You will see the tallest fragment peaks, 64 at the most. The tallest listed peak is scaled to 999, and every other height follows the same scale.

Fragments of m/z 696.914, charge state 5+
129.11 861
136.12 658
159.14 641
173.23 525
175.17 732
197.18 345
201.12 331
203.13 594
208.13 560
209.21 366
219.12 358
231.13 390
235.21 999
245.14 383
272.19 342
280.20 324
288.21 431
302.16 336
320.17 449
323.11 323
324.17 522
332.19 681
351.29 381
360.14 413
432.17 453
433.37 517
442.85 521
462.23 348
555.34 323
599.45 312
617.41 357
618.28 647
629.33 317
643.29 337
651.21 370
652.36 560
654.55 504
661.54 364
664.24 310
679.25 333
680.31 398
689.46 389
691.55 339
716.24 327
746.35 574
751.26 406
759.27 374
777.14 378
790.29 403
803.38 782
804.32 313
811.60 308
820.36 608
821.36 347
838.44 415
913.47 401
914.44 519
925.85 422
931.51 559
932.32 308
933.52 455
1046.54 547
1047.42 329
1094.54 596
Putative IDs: no reliable match
Neutral mass: 3479.534 Da

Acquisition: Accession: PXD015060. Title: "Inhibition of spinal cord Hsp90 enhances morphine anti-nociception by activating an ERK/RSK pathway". The analysed material came from Mus musculus. Sample details: material: spinal cord lysate; extract: SDS-PAGE gel slice, in-gel trypsin digest. What were the spectra measured on? Orbitrap Fusion Lumos. Fragment tolerance: 0.5 m/z.